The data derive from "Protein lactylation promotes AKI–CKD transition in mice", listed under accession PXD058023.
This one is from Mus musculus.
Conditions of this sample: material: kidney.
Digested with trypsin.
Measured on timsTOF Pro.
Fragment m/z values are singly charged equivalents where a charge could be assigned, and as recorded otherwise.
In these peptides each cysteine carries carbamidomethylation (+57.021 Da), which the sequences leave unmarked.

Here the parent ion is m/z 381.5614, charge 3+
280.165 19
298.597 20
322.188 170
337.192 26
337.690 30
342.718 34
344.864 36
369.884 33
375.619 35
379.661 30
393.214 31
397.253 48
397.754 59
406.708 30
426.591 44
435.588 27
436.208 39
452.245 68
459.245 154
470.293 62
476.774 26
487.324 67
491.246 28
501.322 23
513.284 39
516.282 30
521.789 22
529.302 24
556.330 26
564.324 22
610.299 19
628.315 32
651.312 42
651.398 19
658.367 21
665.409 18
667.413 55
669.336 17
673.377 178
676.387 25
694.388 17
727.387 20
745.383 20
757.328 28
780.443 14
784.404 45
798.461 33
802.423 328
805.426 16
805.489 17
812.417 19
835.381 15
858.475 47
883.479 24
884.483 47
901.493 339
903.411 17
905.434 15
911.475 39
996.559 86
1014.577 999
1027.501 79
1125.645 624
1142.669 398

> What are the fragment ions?
322.188 y2 +FR, 459.245 y3 +H, 673.377 y4 +K(+86.04), 337.192 y4^2, 802.423 y5 +E, 901.493 y6 +V, 1014.577 y7 +I, 470.293 b4, 342.718 b5^2 +K(+86.04), 784.404 y5-H2O, 883.479 y6-H2O, 996.559 y7-H2O, 667.413 b5-NH3, 1142.669 p, 556.330 int. IVEK(+86.04)

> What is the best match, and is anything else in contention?
#1 KIVEK(+86.04)HFR, 0.90

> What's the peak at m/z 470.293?
The ion b4 accounts for m/z 470.293: the first 4 residues (KIVE), charge 1+.